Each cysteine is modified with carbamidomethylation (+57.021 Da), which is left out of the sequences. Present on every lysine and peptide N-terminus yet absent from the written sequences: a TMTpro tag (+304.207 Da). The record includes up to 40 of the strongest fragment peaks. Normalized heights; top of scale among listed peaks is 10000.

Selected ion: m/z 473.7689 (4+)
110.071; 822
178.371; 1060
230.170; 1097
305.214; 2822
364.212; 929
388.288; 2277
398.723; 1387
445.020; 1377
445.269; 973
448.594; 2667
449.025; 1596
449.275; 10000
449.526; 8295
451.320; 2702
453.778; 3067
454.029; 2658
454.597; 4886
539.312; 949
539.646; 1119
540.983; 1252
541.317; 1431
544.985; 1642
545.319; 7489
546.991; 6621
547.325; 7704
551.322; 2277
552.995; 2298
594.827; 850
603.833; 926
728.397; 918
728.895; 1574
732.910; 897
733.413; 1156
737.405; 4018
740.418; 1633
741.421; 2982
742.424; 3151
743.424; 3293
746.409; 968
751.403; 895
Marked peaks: {"110.071": "imm(H)", "305.214": "whole tag", "364.212": "b_3^2", "398.723": "b_4-98^2", "449.275": "parent-98^4", "449.526": "parent-98^4+i", "451.320": "y_1"}
Leading candidate: RHES[+79.9663]KDK
Confidence: probable
Alternatives: n/a
Modifications: phosphorylation on S4; Elemental formula: C60[13C]21H138N17[15N]6O25P; Calculated mass: 1891.0498 Da; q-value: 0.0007; Protein match: Arginine/serine-rich coiled-coil protein 2 (Rsrc2, A2RTL5); Observed mass: 1891.046 Da

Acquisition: The sample under study is from Mus musculus. Mouse pancreas tissue from a KRAS G12D PanIN model was analysed to study the role of BCKDK and BCKDH complex loss in pancreatic neoplasia. Phosphopeptides were enriched and quantified with TMT 16-plex labelling. Enzyme: trypsin. MS2 spectra: HCD, acquired on Orbitrap Fusion Lumos.